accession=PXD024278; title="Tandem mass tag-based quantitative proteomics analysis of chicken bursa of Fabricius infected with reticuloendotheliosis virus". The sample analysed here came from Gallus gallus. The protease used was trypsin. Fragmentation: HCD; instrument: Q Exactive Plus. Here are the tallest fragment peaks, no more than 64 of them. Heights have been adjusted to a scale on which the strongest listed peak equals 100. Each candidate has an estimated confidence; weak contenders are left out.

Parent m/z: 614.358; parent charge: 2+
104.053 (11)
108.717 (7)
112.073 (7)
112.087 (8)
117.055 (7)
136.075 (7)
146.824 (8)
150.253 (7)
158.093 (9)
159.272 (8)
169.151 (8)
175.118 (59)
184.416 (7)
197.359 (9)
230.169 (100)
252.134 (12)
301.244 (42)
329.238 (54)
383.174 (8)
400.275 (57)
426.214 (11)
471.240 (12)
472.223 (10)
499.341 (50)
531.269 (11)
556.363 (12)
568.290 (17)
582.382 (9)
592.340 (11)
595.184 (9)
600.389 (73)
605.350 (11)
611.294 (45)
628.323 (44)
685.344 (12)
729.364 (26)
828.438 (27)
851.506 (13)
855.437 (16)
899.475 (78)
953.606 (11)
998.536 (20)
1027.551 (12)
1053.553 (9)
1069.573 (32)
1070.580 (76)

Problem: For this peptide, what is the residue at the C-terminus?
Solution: Arginine (R)

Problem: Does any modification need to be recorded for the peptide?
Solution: Yes, it is modified: a TMT 6/10/11-plex tag on the N-terminus.

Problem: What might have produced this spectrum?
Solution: (tmt)-VAVTPPGMAR - 99%

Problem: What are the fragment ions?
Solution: 104.053 imm(M), 112.087 imm(R-NH3), 158.093 y1-NH3, 175.118 y1, 230.169 cleaved tag, 252.134 internal-PPG, 301.244 a1, 329.238 b1, 383.174 internal-PPGM, 400.275 b2, 499.341 b3, 531.269 y5, 582.382 b4-H2O, 600.389 b4, 605.350 p-H2O^2, 611.294 y6-NH3, 628.323 y6, 729.364 y7, 828.438 y8, 899.475 y9

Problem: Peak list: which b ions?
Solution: b1, b2, b3 and b4.